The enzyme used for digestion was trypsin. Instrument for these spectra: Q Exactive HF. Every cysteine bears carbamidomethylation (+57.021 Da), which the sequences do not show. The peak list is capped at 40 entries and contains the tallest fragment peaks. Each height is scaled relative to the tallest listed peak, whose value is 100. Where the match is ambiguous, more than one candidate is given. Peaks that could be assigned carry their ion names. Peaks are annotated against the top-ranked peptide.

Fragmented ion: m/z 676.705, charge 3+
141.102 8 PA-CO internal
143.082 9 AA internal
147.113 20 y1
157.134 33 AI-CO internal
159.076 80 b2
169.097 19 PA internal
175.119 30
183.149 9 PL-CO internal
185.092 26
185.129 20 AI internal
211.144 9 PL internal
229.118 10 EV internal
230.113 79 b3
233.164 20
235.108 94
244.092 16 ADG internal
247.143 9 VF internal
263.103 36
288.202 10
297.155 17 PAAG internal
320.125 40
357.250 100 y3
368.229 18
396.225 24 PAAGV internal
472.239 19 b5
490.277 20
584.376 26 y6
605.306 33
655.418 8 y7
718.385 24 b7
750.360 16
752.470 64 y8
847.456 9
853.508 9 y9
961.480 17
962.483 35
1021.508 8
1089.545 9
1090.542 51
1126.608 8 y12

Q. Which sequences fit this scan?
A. SAAIEVFLADGTTPAAGVPLK
Posterior probability: 99%
Competing matches: -

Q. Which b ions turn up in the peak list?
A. b2, b3, b5 and b7.

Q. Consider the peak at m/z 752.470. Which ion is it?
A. The signal at m/z 752.470 corresponds to y8, namely the last 8 residues (PAAGVPLK), charge 1+.

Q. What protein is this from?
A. Htaa domain-containing protein (F6W70_11720, A0AAD3X0I5, Microbacterium maritypicum), residues 478 to 498.